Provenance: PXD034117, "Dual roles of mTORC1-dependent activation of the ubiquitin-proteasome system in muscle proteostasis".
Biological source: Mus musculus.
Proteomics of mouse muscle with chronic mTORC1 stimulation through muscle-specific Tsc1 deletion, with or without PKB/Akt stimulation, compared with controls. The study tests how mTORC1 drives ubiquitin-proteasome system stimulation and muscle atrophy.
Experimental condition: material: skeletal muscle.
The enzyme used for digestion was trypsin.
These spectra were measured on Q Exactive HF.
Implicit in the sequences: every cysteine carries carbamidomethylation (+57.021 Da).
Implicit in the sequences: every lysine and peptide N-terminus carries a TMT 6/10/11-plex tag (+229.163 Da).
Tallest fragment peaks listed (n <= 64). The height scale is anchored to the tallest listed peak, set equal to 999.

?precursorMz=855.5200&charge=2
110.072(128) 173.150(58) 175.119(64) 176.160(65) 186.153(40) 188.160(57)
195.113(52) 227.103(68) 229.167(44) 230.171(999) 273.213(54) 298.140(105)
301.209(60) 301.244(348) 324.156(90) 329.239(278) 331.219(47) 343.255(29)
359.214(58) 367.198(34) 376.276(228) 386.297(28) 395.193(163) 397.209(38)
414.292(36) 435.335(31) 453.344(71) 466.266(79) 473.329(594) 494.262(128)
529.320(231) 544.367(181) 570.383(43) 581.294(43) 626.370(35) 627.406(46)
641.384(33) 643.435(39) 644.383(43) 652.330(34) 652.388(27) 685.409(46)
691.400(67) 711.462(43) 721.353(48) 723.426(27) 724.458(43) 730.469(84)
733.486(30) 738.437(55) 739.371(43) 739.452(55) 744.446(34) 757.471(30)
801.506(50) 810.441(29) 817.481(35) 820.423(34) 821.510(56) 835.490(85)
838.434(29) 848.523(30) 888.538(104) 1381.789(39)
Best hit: VPPEAVSASVAPK
Estimated confidence: confident, 99%
PTMs: only the fixed ones | Theoretical neutral mass: 1709.0129 Da | Explained intensity: 61% | Cleavages seen: 10 of 12 | From protein: Nascent polypeptide-associated complex subunit alpha, muscle-specific form (Naca, P70670)
Ion assignments: intact tag at 230.171, internal-PEA at 298.140, a1+ at 301.244, internal-PPE at 324.156, b1+ at 329.239, y1+ at 376.276, internal-PPEA at 395.193, internal-PEAV at 397.209, y2+ at 473.329, internal-PPEAV at 494.262, y3+ at 544.367, internal-PPEAVS at 581.294, y4+ at 643.435, b4+ at 652.388, y12++ at 691.400, b5+ at 723.426, y5+ at 730.469, y6+ at 801.506, y7+ at 888.538, y12+ at 1381.789